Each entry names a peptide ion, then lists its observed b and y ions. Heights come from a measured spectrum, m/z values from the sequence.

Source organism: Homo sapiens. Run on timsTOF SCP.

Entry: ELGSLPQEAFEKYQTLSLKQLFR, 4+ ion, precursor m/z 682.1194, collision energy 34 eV
(322.187 500) y2
(387.187 480) b4
(435.271 382) y3
(553.340 901) y9^2+
(563.330 460) y4
(691.425 558) y5
(698.901 431) y11^2+
(762.948 421) y12^2+
(804.509 118) y6
(827.470 441) y13^2+
(861.423 88) b15^2+
(891.541 255) y7
(901.004 637) y14^2+
(936.523 999) y15^2+
(1233.731 304) y10

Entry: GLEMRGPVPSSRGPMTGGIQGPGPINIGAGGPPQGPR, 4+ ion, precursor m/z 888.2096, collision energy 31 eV
(272.172 507) y2
(329.193 485) y3
(383.204 426) y8^2+
(418.722 624) y9^2+
(447.233 235) y10^2+
(503.775 470) y11^2+
(554.305 411) y5
(560.797 999) y12^2+
(634.332 330) b12^2+
(651.357 727) y6
(665.865 411) y14^2+
(708.379 220) y7
(741.371 433) b7
(742.902 345) y16^2+
(765.400 764) y8
(771.413 367) y17^2+
(776.890 213) b15^2+
(835.442 470) y18^2+
(836.437 492) y9
(884.435 543) b18^2+
(893.459 720) y10
(940.977 448) b19^2+
(1005.006 500) b20^2+
(1006.543 140) y11
(1033.517 147) b21^2+
(1110.554 220) b23^2+
(1111.556 426) b11
(1120.586 264) y12
(1272.644 411) b26^2+

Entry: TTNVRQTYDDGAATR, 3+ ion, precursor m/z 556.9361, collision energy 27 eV
(203.103 141) b2
(276.167 259) y2
(286.661 352) b5^2+
(317.146 202) b3
(347.204 371) y3
(350.690 259) b6^2+
(401.214 381) b7^2+
(416.214 179) b4
(418.241 445) y4
(475.262 509) y5
(482.746 183) b8^2+
(540.259 147) b9^2+
(572.315 237) b5
(590.289 612) y6
(597.773 218) b10^2+
(626.284 227) b11^2+
(627.297 272) y11^2+
(676.831 227) y12^2+
(700.374 183) b6
(705.316 999) y7
(733.853 973) y13^2+
(784.377 413) y14^2+
(801.421 215) b7
(868.380 131) y8
(964.485 80) b8
(969.427 170) y9
(1079.512 166) b9

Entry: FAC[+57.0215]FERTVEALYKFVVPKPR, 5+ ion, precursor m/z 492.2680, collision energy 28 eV
(272.172 266) y2
(485.813 619) y8^2+
(497.319 999) y4
(596.388 657) y5
(695.456 923) y6
(842.525 428) y7

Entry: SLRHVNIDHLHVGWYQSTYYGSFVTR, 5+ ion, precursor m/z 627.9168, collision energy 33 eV
(261.655 811) y4^2+
(354.201 905) b6^2+
(357.224 752) b3
(375.235 646) y3
(468.257 482) b8^2+
(494.283 787) b4
(522.303 670) y4
(536.786 552) b9^2+
(593.328 999) b10^2+
(609.336 435) y5
(661.857 881) b11^2+
(666.357 599) y6
(711.392 681) b12^2+
(739.902 646) b13^2+
(829.386 694) y13^2+
(829.420 646) y7
(832.942 470) b14^2+
(914.474 564) b15^2+
(935.506 505) b8

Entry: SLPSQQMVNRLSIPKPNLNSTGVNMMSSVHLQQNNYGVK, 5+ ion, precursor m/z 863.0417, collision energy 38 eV
(303.203 999) y3
(466.266 559) y4
(571.293 759) b10^2+
(600.810 999) y10^2+
(627.835 609) b11^2+
(641.325 529) b6
(650.344 749) y11^2+
(693.860 490) y12^2+
(694.352 470) y6
(737.376 619) y13^2+
(772.366 460) b7
(802.896 90) y14^2+
(822.410 619) y7
(868.416 210) y15^2+
(925.438 679) y16^2+
(950.469 450) y8
(974.972 430) y17^2+
(1002.557 519) b18^2+
(1003.483 360) y18^2+
(1063.553 380) y9
(1200.612 280) y10